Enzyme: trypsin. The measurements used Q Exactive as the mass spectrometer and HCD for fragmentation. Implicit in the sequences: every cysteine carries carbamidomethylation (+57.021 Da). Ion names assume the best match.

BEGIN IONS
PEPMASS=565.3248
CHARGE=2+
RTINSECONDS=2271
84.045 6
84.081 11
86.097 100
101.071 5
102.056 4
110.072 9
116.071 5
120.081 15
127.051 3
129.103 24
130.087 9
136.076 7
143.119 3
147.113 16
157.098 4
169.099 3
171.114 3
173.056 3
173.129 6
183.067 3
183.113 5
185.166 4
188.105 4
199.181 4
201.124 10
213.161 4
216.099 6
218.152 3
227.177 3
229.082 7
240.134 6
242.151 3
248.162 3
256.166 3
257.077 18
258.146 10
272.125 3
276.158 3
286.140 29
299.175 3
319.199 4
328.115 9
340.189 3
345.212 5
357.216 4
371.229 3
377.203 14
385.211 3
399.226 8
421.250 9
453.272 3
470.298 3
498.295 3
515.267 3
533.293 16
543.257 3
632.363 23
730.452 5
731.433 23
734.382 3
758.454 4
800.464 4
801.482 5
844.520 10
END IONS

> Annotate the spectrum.
147.113,y1 +K
276.158,y2 +E
377.203,y3 +T
533.293,y5 +GV
632.363,y6 +V
731.433,y7 +V
844.520,y8 +L
173.056,b2 +GD
286.140,b3 +I
399.226,b4 +L
498.295,b5 +V
129.103,y1-H2O
130.087,y1-NH3
357.216,y7-H2O(2+)
470.298,y9-H2O(2+)
258.146,a3
371.229,a4
157.098,int. VG
173.129,int. VT-CO
183.113,int. VT-H2O
185.166,int. LV-CO
199.181,int. IL-CO
201.124,int. VT
213.161,int. LV
227.177,int. IL
256.166,int. VVG
84.045,imm E-H2O
84.081,imm K-NH3
86.097,imm L/I
102.056,imm E

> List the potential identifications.
GDILVVGVTEK, 0.99

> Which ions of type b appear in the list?
b2, b3, b4 and b5.

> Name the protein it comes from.
Leucine aminopeptidase 1 (LAP1, P30184, Arabidopsis thaliana), residues 32 to 42 (other genes whose proteins hold it: 2).